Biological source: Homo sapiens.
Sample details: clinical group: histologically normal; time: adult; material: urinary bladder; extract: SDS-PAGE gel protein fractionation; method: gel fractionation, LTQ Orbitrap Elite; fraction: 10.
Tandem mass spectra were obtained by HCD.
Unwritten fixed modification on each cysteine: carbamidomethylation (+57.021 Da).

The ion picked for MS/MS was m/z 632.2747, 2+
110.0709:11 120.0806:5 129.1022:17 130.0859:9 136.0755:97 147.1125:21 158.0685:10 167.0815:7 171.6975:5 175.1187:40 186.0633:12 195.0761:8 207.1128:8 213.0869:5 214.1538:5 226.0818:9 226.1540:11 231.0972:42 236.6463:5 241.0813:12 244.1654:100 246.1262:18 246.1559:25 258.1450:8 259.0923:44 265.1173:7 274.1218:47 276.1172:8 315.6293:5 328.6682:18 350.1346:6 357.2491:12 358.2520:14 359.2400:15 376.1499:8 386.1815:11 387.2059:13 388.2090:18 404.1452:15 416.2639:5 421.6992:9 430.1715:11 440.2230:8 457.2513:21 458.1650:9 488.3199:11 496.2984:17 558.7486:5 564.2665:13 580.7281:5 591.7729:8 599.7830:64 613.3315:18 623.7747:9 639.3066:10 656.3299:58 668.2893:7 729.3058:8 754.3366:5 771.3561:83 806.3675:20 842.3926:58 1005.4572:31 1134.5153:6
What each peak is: 175.12: y(1); 246.16: y(2); 359.24: y(3); 496.30: y(4); 656.33: y(5); 328.67: y(5) 2+; 771.36: y(6); 386.18: y(6) 2+; 842.39: y(7); 421.70: y(7) 2+; 1005.46: y(8); 259.09: b(2); 639.31: y(5)-NH3; 754.34: y(6)-NH3; 558.75: y(9)-H2O 2+; 241.08: b(2)-H2O; 404.15: b(3)-H2O; 231.10: a(2); 350.13: int. YAN(deam); 110.07: H immonium; 136.08: Y immonium
Peptide: EEYAN(deam)CHLAR (secure)
Modified residues: deamidation on N5
Molecular formula: C52H78N16O19S
Calculated monoisotopic mass: 1262.5350 Da
Intensity explained: 50%
Protein: Serotransferrin (TF, P02787)
Taxon: Homo sapiens
Residues the ladder does not order: none